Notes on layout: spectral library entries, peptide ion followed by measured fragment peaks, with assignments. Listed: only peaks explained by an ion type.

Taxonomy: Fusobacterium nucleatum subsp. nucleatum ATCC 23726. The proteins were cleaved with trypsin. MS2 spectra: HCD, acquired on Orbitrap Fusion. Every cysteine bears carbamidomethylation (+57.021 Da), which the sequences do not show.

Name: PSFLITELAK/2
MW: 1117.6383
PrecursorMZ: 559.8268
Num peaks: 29
120.081 26 F immonium
129.102 10 y_1-H2O
130.086 7 y_1-NH3
147.113 15 y_1
157.098 26 a_2
167.082 14 b_2-H2O
185.093 32 b_2
201.124 100 y_2-NH3
215.141 4 int(IT)
218.151 11 y_2
231.099 4 int(TE)
233.167 4 int(FL-CO)
235.108 4 int(SF)
261.161 4 int(FL)
314.152 20 b_3-H2O
326.171 5 int(ITE-H2O)
331.236 12 y_3
332.162 18 b_3
344.183 13 int(ITE)
348.194 7 int(SFL)
415.220 5 int(TELA)
417.252 8 a_4
445.248 10 b_4
457.268 8 int(LITE)
460.276 8 y_4
674.408 27 y_6
787.494 21 y_7
934.561 20 y_8
1021.591 28 y_9
Est. probability: 99%

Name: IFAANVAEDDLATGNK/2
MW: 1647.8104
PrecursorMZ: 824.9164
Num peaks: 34
147.113 16 y_1
186.087 12 int(AN)
186.124 8 int(NV-CO)
214.119 8 int(NV)
219.112 15 int(FA)
233.165 78 a_2
257.126 20 int(AAN)
261.160 100 b_2
285.156 13 int(ANV)
290.149 11 int(FAA)
318.177 21 y_3
332.198 56 b_3
356.196 14 int(AANV)
401.215 11 y_4-H2O
402.204 8 y_4-NH3
404.195 10 int(FAAN)
415.184 10 int(VAED)
419.227 52 y_4
431.144 8 int(AEDD)
472.257 25 y_5-H2O
490.265 37 y_5
500.256 19 b_5-NH3
517.285 9 b_5
603.347 25 y_6
718.376 19 y_7
816.404 7 p-NH3^2+
833.402 25 y_8
962.453 32 y_9
1015.472 8 y_10-H2O
1033.486 97 y_10
1132.555 23 y_11
1246.599 22 y_12
1317.642 15 y_13
1388.672 17 b_14
Est. probability: 99%